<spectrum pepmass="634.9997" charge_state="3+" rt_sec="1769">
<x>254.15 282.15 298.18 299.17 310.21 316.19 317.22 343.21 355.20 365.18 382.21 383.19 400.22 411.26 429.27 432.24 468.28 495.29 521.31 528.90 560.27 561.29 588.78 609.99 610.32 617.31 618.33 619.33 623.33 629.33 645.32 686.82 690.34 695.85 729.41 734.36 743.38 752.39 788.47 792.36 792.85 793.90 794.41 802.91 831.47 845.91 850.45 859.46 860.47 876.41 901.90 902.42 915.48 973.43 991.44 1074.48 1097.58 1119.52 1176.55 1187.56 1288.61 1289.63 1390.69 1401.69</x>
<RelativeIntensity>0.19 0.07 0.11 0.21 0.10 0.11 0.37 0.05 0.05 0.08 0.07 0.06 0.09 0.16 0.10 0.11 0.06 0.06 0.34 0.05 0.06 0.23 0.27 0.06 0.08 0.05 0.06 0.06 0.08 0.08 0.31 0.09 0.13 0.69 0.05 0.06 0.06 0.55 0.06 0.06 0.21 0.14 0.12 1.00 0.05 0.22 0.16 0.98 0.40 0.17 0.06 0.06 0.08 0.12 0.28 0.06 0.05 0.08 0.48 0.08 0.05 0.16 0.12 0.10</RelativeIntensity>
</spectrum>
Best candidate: GQLTLTIGKDWEEDIGK
Chance of being right: 99%
Modifications: none
Theoretical neutral mass: 1901.9735 Da
Cleavages seen: 12 of 16
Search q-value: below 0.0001
From protein: Rhs element Vgr family protein (MXAN_5573, Q1D0W1)
Residues: 663-679
Organism: Myxococcus xanthus
Measured neutral mass: 1901.977 Da
Assigned peaks:
b3-NH3	282.15
int(TLT-H2O)	298.18
b3	299.17
int(TLT)	316.19
y3	317.22
b4-H2O	382.21
b4-NH3	383.19
b4	400.22
int(LTLT)	429.27
y4	432.24
b5-H2O	495.29
y9++	560.27
y5	561.29
y10++	588.78
y11++	645.32
y12++	695.85
y13-H2O++	743.38
y13++	752.39
y14++	802.91
y15-H2O++	850.45
y15++	859.46
y7	876.41
y8-H2O	973.43
y8	991.44
y10	1176.55
y11	1289.63
y12	1390.69

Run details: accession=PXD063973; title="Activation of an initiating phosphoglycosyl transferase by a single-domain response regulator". Sample: Myxococcus xanthus DK 1622. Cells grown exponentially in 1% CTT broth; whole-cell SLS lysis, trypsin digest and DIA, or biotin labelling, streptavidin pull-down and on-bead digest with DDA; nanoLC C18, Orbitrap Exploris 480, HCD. Experimental condition: strain: DK1622 background; material: cells. The sample was digested using trypsin. Precursors were fragmented using HCD; instrument: Orbitrap Exploris 480.